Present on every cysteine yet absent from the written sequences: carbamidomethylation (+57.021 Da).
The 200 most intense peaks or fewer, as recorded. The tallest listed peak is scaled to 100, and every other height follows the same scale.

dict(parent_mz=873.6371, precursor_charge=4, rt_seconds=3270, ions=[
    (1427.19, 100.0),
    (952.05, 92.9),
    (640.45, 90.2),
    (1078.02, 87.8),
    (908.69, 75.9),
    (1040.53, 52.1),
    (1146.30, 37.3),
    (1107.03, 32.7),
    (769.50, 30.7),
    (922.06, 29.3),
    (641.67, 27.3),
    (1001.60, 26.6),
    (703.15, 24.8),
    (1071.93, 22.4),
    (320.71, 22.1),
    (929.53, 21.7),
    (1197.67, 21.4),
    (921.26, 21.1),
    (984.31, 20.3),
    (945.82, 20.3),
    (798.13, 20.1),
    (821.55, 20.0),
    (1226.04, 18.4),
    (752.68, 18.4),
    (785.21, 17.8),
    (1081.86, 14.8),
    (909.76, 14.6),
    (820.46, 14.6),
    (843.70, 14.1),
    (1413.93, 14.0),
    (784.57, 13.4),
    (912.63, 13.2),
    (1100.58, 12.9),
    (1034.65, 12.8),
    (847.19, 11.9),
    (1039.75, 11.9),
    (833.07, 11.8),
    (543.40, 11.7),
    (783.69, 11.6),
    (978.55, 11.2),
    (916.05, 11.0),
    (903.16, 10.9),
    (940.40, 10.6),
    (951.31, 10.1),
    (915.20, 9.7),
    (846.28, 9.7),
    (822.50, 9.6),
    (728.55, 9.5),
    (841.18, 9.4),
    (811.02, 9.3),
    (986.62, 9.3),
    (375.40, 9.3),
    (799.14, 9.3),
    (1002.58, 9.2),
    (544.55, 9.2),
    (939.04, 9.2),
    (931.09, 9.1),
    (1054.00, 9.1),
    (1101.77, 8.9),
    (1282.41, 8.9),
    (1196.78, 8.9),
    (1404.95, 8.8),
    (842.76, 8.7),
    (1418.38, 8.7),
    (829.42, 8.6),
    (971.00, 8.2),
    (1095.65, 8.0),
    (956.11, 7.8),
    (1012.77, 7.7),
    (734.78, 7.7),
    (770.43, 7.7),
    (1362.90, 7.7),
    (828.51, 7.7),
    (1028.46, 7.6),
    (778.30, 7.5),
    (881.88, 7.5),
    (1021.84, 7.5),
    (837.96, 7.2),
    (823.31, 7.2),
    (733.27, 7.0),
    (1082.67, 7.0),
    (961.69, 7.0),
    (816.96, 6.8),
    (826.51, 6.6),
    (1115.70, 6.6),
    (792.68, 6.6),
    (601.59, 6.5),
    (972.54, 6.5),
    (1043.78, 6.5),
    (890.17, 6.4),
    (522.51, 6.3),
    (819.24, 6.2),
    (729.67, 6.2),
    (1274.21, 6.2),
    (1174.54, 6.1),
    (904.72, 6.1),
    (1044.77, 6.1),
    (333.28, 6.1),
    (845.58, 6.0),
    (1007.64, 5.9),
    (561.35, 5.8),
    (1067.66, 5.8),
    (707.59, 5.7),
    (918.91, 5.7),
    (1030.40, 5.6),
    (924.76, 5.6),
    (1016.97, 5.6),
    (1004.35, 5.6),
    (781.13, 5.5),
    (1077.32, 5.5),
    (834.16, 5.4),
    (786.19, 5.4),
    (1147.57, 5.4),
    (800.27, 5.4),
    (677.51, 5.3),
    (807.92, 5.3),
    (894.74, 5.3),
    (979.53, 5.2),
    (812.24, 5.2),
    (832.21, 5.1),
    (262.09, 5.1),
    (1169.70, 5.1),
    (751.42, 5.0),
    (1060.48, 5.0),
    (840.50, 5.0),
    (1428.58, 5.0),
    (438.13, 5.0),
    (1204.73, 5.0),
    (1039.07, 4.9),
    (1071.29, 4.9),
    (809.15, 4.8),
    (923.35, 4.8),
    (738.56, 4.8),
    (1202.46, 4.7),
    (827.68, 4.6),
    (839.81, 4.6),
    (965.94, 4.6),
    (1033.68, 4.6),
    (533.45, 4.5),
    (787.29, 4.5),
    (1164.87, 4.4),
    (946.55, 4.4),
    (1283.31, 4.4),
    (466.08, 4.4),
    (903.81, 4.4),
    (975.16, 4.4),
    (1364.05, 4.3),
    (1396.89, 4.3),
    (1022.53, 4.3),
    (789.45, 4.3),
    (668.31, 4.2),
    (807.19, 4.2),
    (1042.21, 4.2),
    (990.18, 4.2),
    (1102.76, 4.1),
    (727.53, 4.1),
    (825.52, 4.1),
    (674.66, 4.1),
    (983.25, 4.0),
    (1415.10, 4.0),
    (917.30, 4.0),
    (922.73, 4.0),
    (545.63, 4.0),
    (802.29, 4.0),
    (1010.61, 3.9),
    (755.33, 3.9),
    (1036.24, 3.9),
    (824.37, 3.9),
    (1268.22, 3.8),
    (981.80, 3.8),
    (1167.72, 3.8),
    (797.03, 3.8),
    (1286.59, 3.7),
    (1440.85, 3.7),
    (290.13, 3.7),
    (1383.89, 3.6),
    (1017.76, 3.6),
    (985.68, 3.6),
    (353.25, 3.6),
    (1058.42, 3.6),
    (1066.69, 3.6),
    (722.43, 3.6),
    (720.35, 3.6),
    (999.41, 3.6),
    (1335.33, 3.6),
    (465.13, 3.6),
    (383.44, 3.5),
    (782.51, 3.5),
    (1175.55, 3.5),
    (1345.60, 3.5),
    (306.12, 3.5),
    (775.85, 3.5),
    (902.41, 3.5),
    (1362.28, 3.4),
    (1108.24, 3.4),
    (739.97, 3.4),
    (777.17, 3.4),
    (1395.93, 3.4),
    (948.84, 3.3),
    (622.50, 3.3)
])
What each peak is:
| m/z | ion |
|---|---|
| 320.71 | y6(2+) |
| 375.40 | y3 |
| 543.40 | y5 |
| 640.45 | y6 |
| 728.55 | b6 |
| 769.50 | y7 |
| 770.43 | y7 13C |
| 784.57 | b14(2+) |
| 825.52 | b7 |
| 908.69 | b23(3+) |
| 912.63 | b16-18(2+) or y8-17 |
| 929.53 | y8 |
| 1001.60 | b17(2+) |
| 1081.86 | b18(2+) |
| 1100.58 | y10 |
| 1101.77 | y10 13C |
| 1146.30 | b19(2+) |
| 1196.78 | b20(2+) |
| 1197.67 | b11 |
| 1282.41 | b22(2+) |
Ranking: {"ARNTWVPVEGSRDVCNCCETGNCEPPALSR": "confident"}
Precursor mass error: -1.2 ppm; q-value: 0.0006; Source protein: Zona pellucida sperm-binding protein 3 (ZP3, P79762); Residues: 318-347; Protein's organism: Gallus gallus; Neutral mass: 3490.519 Da

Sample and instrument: The origin of the sample is Gallus gallus. Experimental condition: strain: Lohmann Tradition laying hens; material: egg vitelline membrane; time: 28 days storage; treatment: storage at 4 °C. The proteins had been digested by trypsin. Instrument = LTQ Orbitrap Velos. Fragment m/z values are accurate only to about 0.5.